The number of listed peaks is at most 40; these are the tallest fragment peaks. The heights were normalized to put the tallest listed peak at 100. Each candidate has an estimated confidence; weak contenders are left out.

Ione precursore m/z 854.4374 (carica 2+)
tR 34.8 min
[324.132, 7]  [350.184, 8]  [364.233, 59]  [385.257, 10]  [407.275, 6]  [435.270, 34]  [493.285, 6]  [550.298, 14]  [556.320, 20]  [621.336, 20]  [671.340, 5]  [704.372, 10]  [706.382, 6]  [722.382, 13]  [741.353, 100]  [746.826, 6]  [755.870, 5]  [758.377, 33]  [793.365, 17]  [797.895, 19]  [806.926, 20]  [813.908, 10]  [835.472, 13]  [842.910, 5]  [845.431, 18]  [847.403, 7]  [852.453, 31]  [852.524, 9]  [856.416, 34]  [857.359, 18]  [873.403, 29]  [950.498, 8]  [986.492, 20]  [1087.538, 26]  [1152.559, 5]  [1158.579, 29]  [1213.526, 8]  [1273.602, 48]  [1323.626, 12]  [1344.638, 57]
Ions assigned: [(385.257, "y_3 +PIR"), (556.320, "y_5 +GN"), (671.340, "y_6 +D"), (758.377, "y_7 +S"), (873.403, "y_8 +D"), (986.492, "y_9 +L"), (1087.538, "y_10 +T"), (1158.579, "y_11 +A"), (1273.602, "y_12 +D"), (1344.638, "y_13 +A"), (741.353, "y_14++ +H"), (797.895, "y_15++ +L"), (364.233, "b_3 +ILH"), (435.270, "b_4 +A"), (550.298, "b_5 +D"), (621.336, "b_6 +A"), (722.382, "b_7 +T"), (835.472, "b_8 +L"), (950.498, "b_9 +D"), (1152.559, "b_11 +SD"), (1323.626, "b_13 +GN"), (704.372, "b_7-H2O"), (407.275, "a_4"), (845.431, "parent-H2O++"), (324.132, "int HAD")]
Match: ILHADATLDSDGNPIR
Match confidence: 99%
Mods: none | Molecular formula: C72H118N22O26 | Share of listed intensity explained: 76% | Bonds covered: 12 of 15 | Measured neutral mass: 1706.860 Da | Residues whose order the peaks leave open: G12-N13, P14-R16

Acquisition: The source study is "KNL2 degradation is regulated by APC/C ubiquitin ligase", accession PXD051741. Biological source: Arabidopsis thaliana. The sample: extract: IgG bead affinity purification, in-gel tryptic digest. For digestion, trypsin was used. The instrument in this experiment was maXis.